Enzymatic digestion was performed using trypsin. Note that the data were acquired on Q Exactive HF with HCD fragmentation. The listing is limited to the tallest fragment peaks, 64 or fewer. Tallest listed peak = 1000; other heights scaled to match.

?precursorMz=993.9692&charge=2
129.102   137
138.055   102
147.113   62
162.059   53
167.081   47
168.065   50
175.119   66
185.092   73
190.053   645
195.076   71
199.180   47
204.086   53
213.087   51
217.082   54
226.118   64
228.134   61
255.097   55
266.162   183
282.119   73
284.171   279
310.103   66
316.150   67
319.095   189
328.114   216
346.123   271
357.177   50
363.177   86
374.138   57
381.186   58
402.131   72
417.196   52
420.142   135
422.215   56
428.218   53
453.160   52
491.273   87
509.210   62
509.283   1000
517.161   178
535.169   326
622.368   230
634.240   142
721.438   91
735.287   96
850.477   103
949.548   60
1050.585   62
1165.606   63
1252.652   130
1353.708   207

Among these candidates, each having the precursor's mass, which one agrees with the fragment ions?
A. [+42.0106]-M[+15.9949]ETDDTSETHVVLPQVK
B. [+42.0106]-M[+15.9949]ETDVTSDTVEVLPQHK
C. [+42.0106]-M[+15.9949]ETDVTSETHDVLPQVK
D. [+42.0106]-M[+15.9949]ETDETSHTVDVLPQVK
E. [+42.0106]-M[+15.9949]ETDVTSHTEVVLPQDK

[+42.0106]-M[+15.9949]ETDVTSDTVEVLPQHK, option B.

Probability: 0.99
Interpreted peaks: y1 (147.113), y2 (284.171), y4 (509.283), y5 (622.368), y6 (721.438), y7 (850.477), y8 (949.548), y9 (1050.585), y11 (1252.652), y12 (1353.708), b1 (190.053), b2 (319.095), b3 (420.142), b4 (535.169), b5 (634.240), b6 (735.287), y1-H2O (129.102), y2-H2O (266.162), y4-H2O (491.273), b2-CH4SO (255.097), b3-H2O (402.131), b4-H2O (517.161), a1 (162.059), TD internal (217.082), PQ internal (226.118), TDV internal (316.150), ETD-H2O internal (328.114), ETD internal (346.123), PQH internal (363.177), TDVT internal (417.196)